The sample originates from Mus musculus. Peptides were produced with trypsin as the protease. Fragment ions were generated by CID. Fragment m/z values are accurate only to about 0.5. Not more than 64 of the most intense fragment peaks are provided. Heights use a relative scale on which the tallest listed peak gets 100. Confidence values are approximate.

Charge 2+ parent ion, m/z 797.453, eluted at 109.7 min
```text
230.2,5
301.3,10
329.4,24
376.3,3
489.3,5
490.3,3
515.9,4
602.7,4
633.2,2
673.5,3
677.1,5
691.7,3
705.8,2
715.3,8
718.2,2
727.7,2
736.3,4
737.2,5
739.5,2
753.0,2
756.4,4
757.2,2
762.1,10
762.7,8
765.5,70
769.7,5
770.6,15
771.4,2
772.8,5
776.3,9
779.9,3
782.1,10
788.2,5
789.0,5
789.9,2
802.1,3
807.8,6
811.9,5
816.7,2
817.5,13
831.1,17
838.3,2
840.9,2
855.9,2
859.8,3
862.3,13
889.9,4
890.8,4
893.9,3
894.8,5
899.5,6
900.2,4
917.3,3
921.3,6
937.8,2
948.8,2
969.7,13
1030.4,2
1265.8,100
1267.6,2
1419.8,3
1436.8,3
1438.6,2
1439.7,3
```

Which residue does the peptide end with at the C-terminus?
R, arginine.

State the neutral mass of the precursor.
(m/z − 1.00728) × 2 = 1592.891 Da.

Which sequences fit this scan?
[+229.1629]-VPSC[+57.0215]PFIYIIR (confidence 90%)

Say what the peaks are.
y10 1265.8, b1 329.4, b5 770.6, a1 301.3, b6-H2O 899.5, b4 673.5, b10 1419.8, b5 iso1 771.4

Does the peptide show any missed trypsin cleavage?
Count: 0.

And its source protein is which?
Nuclear pore complex protein Nup85 (Nup85, Q8R480), residues 48 to 58.

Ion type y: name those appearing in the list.
y10.

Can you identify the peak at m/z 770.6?
The peak at m/z 770.6 belongs to b5, i.e. the first 5 residues (VPSCP), charge 1+.